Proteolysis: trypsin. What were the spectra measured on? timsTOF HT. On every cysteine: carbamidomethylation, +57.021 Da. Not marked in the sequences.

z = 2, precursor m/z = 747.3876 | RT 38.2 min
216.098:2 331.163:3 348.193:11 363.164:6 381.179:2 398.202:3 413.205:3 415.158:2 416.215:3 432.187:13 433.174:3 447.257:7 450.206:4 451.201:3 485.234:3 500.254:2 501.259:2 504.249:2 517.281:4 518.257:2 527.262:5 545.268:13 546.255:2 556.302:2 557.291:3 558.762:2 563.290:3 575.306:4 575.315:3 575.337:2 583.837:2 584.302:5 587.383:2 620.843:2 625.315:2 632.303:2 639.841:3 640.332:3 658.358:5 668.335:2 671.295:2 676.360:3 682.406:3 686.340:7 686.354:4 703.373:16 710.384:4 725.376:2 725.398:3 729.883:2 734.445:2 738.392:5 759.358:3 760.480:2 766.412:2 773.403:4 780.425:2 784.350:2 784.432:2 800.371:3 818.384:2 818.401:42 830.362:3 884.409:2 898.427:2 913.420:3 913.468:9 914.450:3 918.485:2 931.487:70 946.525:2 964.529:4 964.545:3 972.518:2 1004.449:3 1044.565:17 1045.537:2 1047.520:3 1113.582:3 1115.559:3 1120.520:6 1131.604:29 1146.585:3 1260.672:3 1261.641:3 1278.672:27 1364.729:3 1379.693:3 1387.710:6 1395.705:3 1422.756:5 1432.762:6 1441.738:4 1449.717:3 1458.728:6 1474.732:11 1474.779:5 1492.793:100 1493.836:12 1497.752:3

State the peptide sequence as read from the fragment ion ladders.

The precursor appears at m/z 747.3876 with charge 2+; its neutral mass is 1492.761 Da.

With water plus a proton (19.018) as the starting point, the y ladder from the C-terminus reads:
y ion 348.193: +329.175 = a stretch of undetermined residues
y ion 447.257: +99.064 = V
y ion 575.315: +128.058 = Q
y ion 703.373: +128.058 = Q
y ion 818.401: +115.028 = D
y ion 931.487: +113.086 = L/I
y ion 1044.565: +113.078 = L/I
y ion 1131.604: +87.039 = S
y ion 1278.672: +147.068 = F
Remainder from the last y ion to MH+: 215.10 = a gap that could be N + T, or Q + S

b-ion series, N-terminus onward, starting at 1.007 (a proton):
b2 216.098: +215.091 = a gap that could be N + T, or Q + S
b3 363.164: +147.066 = F
b4 450.206: +87.042 = S
b5 563.290: +113.084 = L/I
b6 676.360: +113.070 = L/I
b ion 1047.520: +371.160 = a stretch of undetermined residues
b ion 1146.585: +99.065 = V
From: last b ion; to: whole peptide (MH+ - H2O); difference: 329.17 = a stretch of undetermined residues

That gives [215.091 Da]FSLLDQQV[329.175 Da]; these steps do not settle the rest. Any L could be I.

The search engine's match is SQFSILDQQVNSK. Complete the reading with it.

215.091 = SQ (calculated 215.091)
329.175 = NSK (calculated 329.170)
Peptide mass: 1492.752 Da (calculated).

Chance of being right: 0.99
Explained peaks: 216.098 (b2), 331.163 (y3-NH3), 348.193 (y3), 363.164 (b3), 432.187 (b4-H2O), 433.174 (b4-NH3), 447.257 (y4), 450.206 (b4), 485.234 (int(LDQQ)), 545.268 (b5-H2O), 546.255 (b5-NH3), 557.291 (y10-H2O^2), 563.290 (b5), 575.315 (y5), 639.841 (y11^2), 658.358 (b6-H2O), 676.360 (b6), 686.340 (y6-NH3), 703.373 (y6), 738.392 (prec-H2O^2), 818.401 (y7), 913.468 (y8-H2O), 914.450 (y8-NH3), 931.487 (y8), 1044.565 (y9), 1047.520 (b9), 1113.582 (y10-H2O), 1131.604 (y10), 1146.585 (b10), 1260.672 (y11-H2O), 1261.641 (y11-NH3), 1278.672 (y11)